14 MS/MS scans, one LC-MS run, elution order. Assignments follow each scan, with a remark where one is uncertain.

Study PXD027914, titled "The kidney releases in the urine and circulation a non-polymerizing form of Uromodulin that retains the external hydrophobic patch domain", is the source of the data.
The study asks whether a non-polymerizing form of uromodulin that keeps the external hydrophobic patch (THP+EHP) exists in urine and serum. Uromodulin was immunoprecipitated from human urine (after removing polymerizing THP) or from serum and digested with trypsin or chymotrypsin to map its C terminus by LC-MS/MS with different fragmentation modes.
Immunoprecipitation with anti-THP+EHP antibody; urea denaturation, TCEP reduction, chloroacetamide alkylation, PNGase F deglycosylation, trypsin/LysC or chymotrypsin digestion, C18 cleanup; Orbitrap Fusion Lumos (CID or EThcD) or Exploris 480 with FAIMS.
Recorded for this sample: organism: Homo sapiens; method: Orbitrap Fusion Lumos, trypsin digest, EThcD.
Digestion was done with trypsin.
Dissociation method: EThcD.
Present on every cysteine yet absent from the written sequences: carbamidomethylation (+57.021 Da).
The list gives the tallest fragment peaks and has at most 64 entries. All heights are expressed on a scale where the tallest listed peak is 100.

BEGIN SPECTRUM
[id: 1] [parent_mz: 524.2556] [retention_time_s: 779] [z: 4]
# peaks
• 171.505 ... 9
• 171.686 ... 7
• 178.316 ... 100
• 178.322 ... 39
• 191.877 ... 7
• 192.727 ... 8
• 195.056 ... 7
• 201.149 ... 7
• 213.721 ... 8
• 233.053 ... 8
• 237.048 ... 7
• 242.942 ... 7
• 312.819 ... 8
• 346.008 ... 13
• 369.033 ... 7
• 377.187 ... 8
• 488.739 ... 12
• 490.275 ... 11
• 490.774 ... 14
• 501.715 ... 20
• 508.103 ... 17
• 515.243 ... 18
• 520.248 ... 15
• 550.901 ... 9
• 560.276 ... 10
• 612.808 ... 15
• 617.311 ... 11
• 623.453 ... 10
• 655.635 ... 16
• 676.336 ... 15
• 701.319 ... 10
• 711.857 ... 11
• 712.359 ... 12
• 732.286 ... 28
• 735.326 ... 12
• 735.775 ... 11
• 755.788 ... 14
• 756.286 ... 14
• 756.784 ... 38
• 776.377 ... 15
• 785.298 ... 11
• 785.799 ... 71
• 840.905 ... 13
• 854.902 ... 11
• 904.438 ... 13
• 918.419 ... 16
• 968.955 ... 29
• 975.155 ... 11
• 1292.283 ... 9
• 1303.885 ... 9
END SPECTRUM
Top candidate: LEQLGHQRDEQAEQQER
Chance of being right: 0.90
Matched intensity: 18% | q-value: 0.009
Interpreted peaks:
y4 560.276
z15++ 918.419
z16+++ 655.635
c8++ 490.275
c11++ 676.336
c12++ 711.857
c13++ 776.377
c15++ 904.438
c16++ 968.955
c12++ iso1 712.359

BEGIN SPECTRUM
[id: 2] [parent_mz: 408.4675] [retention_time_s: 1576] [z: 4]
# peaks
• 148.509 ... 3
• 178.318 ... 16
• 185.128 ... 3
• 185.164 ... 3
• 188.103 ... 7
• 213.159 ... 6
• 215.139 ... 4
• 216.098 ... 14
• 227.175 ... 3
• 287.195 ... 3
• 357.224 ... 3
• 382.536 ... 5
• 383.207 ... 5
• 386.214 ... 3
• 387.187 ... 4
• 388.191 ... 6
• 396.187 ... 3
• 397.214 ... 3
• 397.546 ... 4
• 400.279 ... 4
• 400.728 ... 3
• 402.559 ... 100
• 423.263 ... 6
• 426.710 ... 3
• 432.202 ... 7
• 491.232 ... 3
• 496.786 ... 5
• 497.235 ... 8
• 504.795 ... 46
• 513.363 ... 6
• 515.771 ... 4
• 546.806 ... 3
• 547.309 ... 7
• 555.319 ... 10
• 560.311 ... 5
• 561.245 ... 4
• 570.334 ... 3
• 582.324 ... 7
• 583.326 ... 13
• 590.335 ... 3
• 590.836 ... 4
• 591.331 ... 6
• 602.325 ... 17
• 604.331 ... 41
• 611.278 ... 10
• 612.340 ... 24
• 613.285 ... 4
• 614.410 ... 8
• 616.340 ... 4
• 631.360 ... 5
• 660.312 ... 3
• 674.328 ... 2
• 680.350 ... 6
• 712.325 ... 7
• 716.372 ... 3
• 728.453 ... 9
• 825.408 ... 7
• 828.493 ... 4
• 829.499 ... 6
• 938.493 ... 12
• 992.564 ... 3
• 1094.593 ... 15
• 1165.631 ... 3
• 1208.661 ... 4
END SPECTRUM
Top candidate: unknown

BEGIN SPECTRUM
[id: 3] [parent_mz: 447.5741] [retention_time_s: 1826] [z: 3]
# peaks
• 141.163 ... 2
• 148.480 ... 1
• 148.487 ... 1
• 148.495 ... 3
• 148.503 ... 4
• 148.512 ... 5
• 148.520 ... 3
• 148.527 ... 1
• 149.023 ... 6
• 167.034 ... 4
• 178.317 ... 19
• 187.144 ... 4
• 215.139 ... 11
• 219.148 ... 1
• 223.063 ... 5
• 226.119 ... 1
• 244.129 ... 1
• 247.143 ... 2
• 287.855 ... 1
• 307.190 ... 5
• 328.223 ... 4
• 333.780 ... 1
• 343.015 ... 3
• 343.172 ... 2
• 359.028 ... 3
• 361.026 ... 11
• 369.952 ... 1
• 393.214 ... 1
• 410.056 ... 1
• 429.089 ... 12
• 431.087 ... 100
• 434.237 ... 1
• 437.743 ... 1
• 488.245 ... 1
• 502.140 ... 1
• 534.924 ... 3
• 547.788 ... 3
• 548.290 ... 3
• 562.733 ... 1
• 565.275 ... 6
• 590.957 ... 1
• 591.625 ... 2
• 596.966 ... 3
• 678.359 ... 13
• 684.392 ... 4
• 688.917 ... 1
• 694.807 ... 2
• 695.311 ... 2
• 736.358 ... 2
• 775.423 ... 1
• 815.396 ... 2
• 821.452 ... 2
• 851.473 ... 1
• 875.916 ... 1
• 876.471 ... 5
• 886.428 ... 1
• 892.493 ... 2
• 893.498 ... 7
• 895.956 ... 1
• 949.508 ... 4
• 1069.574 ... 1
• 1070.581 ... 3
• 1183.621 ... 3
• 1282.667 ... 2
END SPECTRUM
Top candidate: FVEQHAVQLNR
Chance of being right: 0.50
Interpreted peaks:
y9++ 547.788
z6 684.392
z7 821.452
z8 949.508
b2 247.143
c3 393.214
c9 1069.574
c10 1183.621
b6-NH3 695.311
a2 219.148
y9++ iso1 548.290

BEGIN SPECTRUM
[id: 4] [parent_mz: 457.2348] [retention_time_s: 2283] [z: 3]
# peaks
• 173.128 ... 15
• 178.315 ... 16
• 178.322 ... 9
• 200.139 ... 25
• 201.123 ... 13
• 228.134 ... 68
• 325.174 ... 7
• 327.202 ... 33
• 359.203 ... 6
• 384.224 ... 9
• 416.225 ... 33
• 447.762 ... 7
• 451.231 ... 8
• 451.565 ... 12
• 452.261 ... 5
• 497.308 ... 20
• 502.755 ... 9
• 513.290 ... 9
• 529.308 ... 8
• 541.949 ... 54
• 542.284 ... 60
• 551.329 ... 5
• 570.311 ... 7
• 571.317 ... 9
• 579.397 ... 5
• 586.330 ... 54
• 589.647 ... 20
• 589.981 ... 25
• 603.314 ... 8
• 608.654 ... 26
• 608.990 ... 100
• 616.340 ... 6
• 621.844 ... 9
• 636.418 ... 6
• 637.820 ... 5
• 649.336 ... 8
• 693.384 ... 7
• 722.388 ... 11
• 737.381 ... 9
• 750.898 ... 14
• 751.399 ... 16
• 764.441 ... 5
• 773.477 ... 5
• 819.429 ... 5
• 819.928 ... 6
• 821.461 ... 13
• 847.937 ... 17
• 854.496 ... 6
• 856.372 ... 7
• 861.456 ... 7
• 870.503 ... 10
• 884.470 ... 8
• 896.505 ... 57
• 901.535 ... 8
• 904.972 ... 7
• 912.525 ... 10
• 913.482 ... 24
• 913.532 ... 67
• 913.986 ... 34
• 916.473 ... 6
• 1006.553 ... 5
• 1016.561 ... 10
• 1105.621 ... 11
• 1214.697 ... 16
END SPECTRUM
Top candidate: unknown

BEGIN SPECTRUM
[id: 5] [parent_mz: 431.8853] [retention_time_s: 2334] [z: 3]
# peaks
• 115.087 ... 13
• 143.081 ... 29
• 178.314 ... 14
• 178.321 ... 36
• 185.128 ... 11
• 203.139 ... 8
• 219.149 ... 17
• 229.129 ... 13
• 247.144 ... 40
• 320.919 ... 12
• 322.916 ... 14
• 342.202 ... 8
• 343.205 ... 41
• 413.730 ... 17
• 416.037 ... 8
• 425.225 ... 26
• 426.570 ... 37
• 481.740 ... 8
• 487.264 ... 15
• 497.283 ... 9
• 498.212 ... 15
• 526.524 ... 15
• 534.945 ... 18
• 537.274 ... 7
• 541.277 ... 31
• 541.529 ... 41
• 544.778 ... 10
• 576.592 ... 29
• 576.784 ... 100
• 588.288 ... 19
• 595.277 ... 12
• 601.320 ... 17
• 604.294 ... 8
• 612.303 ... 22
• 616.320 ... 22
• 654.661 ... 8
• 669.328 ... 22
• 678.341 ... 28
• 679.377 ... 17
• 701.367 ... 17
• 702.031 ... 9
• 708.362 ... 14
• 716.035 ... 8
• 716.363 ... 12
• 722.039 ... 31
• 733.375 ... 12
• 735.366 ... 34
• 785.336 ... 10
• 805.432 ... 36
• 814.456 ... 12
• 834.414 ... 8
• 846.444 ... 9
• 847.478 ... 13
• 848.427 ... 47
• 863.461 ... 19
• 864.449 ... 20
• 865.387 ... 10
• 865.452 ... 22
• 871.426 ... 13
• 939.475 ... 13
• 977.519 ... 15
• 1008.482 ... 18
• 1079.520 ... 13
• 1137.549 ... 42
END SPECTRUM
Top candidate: not identified

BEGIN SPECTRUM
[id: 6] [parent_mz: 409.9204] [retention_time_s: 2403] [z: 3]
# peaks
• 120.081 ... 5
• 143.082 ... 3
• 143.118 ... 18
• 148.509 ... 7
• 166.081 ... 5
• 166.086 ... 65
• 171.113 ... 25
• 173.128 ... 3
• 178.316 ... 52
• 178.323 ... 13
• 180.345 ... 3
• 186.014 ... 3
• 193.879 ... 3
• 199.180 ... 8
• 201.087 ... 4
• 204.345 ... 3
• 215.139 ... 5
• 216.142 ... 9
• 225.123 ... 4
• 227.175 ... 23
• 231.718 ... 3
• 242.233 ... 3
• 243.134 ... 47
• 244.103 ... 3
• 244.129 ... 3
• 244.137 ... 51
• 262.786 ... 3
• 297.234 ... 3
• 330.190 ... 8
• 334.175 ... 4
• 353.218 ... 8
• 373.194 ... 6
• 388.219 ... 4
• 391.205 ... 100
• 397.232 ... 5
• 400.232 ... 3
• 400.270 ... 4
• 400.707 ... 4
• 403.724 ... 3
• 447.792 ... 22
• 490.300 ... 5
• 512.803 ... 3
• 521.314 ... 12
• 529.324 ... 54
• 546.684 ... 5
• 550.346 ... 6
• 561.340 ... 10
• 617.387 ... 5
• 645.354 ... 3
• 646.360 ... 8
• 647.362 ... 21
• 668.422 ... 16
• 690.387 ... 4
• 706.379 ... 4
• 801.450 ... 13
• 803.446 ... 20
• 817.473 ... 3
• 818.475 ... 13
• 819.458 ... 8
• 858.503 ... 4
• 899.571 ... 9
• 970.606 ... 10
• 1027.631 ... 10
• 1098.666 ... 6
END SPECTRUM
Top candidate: AVYPLKPIAGAK
Chance of being right: 0.80
Interpreted peaks:
y9++ 447.792
y10++ 529.324
y10+++ 353.218
z4 330.190
z7 668.422
z10++ 521.314
b2 171.113
b3 334.175
c5 561.340
c8 899.571
c9 970.606
c10 1027.631
c11 1098.666
a2 143.118

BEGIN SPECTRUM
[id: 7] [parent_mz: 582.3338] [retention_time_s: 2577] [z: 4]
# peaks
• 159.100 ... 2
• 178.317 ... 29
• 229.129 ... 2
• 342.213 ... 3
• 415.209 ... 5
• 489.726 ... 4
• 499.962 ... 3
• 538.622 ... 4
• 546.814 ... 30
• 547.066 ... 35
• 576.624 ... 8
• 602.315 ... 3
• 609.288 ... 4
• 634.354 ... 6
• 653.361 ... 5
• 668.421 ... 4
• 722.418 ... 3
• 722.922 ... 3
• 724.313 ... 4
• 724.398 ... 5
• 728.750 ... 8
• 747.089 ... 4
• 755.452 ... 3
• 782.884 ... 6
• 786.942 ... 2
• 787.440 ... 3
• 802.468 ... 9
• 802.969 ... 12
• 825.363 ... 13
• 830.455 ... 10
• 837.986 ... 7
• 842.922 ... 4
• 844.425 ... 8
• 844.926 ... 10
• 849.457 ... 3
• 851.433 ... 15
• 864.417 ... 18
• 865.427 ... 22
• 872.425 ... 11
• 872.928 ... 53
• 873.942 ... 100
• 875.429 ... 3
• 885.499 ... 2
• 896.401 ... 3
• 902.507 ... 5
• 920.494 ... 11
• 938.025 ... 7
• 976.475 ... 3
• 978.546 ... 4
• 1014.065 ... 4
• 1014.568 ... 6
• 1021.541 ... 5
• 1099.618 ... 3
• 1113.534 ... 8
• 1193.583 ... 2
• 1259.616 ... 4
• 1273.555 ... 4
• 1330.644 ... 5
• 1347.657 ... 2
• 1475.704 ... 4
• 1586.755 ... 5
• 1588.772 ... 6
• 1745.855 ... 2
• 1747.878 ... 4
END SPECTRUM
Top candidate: no reliable match

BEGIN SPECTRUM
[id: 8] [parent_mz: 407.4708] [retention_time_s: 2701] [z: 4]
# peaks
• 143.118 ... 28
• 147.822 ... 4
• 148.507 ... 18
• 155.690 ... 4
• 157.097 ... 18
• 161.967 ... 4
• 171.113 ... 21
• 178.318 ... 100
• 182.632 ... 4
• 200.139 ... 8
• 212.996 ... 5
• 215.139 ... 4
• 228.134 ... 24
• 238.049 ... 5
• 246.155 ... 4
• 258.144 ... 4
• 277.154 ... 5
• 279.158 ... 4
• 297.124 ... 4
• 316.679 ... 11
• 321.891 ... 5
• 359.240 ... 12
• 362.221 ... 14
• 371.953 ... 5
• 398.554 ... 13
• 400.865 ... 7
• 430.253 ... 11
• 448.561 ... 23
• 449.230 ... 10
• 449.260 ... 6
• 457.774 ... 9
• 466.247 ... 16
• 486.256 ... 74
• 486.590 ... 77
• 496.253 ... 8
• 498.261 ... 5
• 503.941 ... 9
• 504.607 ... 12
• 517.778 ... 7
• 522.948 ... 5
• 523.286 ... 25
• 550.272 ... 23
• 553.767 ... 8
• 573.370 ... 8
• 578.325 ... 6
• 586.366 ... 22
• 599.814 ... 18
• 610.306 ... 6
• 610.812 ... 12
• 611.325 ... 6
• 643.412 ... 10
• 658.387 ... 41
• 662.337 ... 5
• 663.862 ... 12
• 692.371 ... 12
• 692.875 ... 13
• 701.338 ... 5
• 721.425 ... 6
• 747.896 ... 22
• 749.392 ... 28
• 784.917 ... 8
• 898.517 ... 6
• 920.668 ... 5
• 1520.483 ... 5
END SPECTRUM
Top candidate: GLLVERPDDWKGNK
Chance of being right: 0.90
Matched intensity: 40% | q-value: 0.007
Interpreted peaks:
y5++ 316.679
y11+++ 448.561
y12+++ 486.256
z4 430.253
z9++ 550.272
b2 171.113
b9++ 498.261
c8++ 449.260
c10++ 599.814
c11++ 663.862
c12++ 692.371
c13++ 749.392
a2 143.118
y12+++ iso1 486.590
c12++ iso1 692.875

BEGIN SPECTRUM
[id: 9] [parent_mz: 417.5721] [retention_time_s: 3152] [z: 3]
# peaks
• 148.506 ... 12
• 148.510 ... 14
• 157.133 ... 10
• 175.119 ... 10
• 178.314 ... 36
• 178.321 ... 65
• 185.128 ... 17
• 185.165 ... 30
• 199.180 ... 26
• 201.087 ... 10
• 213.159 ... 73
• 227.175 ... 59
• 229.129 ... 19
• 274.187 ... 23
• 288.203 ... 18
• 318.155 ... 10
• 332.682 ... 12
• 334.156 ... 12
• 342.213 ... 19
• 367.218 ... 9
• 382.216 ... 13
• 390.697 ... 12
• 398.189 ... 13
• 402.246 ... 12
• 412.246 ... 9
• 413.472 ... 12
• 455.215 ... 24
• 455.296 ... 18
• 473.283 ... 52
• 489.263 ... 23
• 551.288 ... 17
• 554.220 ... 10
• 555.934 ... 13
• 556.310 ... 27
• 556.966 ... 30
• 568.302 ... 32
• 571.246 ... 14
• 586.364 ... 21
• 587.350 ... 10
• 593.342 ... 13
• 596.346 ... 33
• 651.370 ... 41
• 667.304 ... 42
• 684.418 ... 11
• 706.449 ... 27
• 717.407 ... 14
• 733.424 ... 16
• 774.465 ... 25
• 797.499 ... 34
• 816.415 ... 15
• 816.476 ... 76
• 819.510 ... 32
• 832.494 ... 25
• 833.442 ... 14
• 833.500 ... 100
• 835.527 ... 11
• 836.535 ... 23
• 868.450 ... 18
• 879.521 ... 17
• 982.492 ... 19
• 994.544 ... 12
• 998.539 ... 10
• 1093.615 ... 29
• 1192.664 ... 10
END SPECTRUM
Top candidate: HYHLIVVDVR
Chance of being right: 0.98
Matched intensity: 17% | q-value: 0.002
Interpreted peaks:
y1 175.119
y2 274.187
y5 587.350
z6 684.418
z7 797.499
b5++ 332.682
b6++ 382.216
b8++ 489.263
c2 318.155
c3 455.215
c4 568.302
c7 879.521
c8 994.544
c9 1093.615
Another precursor seems to contribute: THADELIANLR (3+, m/z 418.23): y2 288.203, y3 402.246, y4 473.283, b5 554.220, y5 586.364, b6 667.304

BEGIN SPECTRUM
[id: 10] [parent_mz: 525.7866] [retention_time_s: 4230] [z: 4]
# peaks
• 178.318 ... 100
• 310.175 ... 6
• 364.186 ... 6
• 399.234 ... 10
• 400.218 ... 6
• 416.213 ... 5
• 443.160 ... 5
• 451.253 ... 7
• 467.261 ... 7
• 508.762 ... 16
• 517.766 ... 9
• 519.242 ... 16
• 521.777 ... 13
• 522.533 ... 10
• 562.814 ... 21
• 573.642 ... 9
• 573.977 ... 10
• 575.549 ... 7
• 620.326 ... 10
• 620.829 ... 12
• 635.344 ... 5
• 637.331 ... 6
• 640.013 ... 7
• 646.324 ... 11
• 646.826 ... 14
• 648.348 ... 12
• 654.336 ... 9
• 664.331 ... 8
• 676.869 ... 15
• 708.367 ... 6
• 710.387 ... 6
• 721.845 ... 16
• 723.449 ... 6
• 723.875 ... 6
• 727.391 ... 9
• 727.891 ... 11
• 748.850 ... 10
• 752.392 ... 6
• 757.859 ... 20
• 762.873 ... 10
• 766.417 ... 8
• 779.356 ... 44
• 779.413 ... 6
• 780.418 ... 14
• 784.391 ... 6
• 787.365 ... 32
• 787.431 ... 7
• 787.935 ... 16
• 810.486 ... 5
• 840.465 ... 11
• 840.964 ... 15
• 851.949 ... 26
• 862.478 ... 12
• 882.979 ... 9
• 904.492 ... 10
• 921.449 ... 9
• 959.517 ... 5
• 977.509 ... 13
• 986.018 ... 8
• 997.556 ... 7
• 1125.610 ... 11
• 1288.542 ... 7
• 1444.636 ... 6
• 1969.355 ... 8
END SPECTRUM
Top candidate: unassigned

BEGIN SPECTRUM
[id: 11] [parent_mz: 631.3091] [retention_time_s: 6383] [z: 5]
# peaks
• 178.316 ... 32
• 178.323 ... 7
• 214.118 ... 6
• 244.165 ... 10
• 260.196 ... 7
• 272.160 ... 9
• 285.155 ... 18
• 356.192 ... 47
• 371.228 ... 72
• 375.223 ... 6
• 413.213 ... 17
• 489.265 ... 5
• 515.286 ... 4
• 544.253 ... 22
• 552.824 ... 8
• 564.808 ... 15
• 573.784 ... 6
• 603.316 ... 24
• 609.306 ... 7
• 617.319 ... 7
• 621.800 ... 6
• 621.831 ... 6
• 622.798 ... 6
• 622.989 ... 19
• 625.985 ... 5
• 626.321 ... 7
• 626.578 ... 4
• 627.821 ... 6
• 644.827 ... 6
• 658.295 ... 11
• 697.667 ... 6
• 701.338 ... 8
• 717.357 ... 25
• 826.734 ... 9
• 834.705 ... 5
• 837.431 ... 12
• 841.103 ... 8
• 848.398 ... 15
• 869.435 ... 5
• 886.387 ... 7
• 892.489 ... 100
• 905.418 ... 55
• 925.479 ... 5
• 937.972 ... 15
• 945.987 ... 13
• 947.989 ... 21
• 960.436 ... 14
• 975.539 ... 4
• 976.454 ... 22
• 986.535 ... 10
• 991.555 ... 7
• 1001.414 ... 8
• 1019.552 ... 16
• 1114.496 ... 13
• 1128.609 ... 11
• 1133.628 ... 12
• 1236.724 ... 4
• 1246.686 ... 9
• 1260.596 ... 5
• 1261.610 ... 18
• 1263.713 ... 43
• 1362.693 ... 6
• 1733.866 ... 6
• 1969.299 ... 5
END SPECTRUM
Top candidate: not identified
A peptide near this m/z would explain some peaks: SALVPYFAGIPK (2+, m/z 631.86): y2 244.165, b3 272.160, b4 371.228, y8 892.489, y9 991.555, b10 1019.552

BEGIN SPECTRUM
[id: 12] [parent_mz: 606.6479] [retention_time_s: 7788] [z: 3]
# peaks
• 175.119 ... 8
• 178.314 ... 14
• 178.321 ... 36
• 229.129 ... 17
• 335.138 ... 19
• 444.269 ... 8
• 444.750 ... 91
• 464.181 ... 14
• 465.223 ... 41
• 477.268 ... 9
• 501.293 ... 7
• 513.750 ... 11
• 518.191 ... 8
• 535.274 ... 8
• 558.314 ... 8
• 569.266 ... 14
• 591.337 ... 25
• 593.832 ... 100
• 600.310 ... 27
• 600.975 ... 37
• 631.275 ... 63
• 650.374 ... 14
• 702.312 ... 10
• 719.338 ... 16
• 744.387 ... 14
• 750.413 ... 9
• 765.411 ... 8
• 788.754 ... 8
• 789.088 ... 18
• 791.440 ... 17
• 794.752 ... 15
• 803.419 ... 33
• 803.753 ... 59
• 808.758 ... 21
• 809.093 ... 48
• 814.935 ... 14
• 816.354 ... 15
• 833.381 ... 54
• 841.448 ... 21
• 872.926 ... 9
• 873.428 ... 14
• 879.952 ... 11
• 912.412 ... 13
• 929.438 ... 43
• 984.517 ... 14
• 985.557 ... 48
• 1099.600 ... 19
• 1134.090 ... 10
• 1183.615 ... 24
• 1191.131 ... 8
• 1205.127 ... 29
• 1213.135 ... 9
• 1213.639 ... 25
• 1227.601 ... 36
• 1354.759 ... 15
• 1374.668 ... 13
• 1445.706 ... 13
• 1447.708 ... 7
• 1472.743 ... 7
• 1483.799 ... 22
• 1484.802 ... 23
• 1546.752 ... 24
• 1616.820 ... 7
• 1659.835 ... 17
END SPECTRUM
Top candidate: none found
A peptide near this m/z would explain some peaks: GMEEAIANLPPSFATLR (3+, m/z 606.31): y1 175.119, b5 518.191, b6 631.275, b7 702.312, y7 791.440, b8 816.354, b9 929.438

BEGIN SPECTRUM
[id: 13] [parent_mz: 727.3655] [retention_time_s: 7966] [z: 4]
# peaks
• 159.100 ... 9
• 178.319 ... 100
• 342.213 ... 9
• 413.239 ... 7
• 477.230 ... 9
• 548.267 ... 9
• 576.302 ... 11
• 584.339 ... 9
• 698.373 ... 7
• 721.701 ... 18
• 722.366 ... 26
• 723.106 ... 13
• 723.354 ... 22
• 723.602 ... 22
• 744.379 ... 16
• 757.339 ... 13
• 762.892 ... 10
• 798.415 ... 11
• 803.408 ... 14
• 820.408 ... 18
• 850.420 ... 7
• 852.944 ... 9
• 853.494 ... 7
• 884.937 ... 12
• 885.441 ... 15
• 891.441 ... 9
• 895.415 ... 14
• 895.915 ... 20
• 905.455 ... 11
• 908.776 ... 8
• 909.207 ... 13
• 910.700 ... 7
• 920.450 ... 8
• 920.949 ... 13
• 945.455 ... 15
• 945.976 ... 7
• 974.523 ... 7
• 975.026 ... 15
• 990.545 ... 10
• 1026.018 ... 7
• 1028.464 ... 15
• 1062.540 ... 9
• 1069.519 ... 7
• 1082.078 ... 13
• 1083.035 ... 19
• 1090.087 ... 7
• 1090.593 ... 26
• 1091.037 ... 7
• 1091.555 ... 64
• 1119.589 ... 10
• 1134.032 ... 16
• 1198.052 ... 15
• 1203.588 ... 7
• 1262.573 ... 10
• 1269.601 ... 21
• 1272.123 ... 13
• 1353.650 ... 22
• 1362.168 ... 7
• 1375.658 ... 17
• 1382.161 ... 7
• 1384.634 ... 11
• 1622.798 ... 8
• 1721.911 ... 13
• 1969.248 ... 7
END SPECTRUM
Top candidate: no confident match

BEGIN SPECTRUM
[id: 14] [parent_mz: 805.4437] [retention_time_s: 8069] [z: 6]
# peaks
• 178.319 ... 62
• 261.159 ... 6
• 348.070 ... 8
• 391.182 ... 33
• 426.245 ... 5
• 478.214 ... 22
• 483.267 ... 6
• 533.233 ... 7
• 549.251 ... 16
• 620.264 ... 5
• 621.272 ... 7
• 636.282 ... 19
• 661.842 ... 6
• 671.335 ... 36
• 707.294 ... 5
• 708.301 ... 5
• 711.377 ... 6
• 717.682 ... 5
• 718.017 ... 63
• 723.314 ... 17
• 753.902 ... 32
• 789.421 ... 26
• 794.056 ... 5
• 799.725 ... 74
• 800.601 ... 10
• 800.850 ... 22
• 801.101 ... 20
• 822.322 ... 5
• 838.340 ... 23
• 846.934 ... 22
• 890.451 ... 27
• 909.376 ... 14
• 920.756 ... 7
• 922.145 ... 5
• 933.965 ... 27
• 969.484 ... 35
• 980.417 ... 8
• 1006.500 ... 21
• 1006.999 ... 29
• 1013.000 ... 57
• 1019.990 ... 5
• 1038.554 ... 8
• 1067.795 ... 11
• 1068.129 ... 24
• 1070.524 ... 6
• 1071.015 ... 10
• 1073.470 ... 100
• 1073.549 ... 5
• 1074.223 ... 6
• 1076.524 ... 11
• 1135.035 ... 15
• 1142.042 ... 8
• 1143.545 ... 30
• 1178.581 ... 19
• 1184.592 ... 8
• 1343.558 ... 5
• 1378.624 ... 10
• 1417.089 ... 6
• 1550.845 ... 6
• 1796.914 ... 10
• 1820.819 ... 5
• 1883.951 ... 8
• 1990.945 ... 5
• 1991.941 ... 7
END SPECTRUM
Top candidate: no reliable match
A peptide near this m/z would explain some peaks: LASHGLDLVDAMVIAADSSASDEK (3+, m/z 805.73): y3 391.182, y4 478.214, y5 549.251, y6 636.282, y7 723.314, y8 838.340, y9 909.376, y10 980.417